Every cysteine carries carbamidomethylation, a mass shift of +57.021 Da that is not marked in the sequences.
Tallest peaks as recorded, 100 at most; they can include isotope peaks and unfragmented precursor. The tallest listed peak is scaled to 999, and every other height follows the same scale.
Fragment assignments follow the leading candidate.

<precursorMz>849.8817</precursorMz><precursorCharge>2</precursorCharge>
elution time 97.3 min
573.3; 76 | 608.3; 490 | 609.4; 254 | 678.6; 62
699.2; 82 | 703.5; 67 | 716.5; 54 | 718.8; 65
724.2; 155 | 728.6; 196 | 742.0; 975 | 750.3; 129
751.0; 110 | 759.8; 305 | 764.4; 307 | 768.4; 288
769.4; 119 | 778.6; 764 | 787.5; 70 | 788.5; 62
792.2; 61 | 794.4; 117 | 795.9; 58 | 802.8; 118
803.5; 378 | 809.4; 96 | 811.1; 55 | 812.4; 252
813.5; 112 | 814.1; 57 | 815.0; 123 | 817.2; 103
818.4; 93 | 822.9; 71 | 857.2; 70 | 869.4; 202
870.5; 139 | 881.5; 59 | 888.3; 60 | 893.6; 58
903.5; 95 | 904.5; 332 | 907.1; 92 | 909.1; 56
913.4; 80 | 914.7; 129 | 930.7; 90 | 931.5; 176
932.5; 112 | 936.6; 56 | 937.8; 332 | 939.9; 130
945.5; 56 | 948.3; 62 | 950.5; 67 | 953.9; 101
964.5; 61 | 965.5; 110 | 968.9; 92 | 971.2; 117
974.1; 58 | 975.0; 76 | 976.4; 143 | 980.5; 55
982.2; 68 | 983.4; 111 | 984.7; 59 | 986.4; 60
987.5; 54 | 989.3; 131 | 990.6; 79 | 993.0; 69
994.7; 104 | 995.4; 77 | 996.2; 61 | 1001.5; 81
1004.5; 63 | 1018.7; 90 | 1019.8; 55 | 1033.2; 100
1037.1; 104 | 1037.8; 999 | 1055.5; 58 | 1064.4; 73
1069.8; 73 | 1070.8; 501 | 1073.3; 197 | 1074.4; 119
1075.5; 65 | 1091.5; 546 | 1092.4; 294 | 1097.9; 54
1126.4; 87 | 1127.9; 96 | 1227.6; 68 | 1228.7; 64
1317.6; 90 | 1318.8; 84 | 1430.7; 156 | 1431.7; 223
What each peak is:
y5: 608.3
y6: 768.4
y7: 869.4
y10: 1126.4
y11: 1227.6
b6: 573.3
b10: 931.5
b11: 1091.5
b13: 1317.6
b14: 1430.7
y6-H2O: 750.3
y8-H2O: 964.5
b8-H2O: 699.2
b9-H2O: 812.4
b10-H2O: 913.4
a10: 903.5
y5 13C: 609.4
y6 13C: 769.4
b9-H2O 13C: 813.5
y7 13C: 870.5
b10 13C: 932.5
b11 13C: 1092.4
y11 13C: 1228.7
b13 13C: 1318.8
Suggested sequence: DGVEATGSITCPELSY
Match probability: 0.99
Molecular formula: C71H111N17O29S; Calculated monoisotopic mass: 1697.7454 Da; Precursor mass error: +2.0 ppm; Matched intensity: 27%; Backbone bonds with an ion: 7 of 15; Source protein: Uncharacterized protein C1711.08 (SPBC1711.08, Q9P782); Position in protein: 81-96; Protein's organism: Schizosaccharomyces pombe; Measured neutral mass: 1697.749 Da; Order not shown by the fragments: D1-A5, G7-I9, P12-E13, S15-Y16

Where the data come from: Material from Schizosaccharomyces pombe OY26 was analysed. Experimental condition: strain: oy26; material: whole cell lysate; extract: in-gel digest with AspN. The protein sample was treated with Asp-N for digestion. Fragment spectra were generated by CID and measured on LTQ Orbitrap Elite. Low-resolution MS/MS; allow 0.5 m/z on fragment masses.